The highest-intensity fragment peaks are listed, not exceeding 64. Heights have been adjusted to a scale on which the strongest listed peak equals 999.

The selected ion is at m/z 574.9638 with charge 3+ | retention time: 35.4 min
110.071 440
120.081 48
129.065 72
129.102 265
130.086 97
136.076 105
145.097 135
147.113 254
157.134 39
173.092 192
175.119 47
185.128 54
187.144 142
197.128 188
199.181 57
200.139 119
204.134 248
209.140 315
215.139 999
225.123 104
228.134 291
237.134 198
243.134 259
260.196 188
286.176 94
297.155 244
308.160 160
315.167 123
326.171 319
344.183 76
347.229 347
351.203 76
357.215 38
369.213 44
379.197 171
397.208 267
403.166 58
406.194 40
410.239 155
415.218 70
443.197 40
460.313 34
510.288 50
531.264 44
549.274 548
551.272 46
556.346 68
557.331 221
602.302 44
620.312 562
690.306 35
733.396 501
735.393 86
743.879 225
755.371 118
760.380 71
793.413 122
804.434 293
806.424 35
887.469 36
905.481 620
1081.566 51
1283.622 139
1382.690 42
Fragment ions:
147.11 → y1 +K
204.13 → y2 +G
406.19 → y4 +SD
743.88 → y13++
793.41 → y14++ +V
237.13 → b2 +HV
760.38 → b13++
129.10 → y1-H2O
130.09 → y1-NH3
209.14 → a2
110.07 → immonium H
136.08 → immonium Y
Rank 1: HVGYSYRLEIVSDGK
Confidence in the match: 90%
Mods: none; Share of listed intensity explained: 21%; Cleavages seen: 5 of 14; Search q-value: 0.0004; Precursor neutral mass: 1721.870 Da; Residues whose order the peaks leave open: G3-V11, S12-D13

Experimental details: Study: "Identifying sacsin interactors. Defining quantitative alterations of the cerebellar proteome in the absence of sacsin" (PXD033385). The study covers Homo sapiens and Mus musculus. Conditions of this sample: strain: C57BL/6; material: cerebellum; genotype: wild type; extract: whole tissue lysate (8 M urea); method: Orbitrap Exploris 480. Enzyme used for proteolysis: trypsin. Fragmentation used: HCD.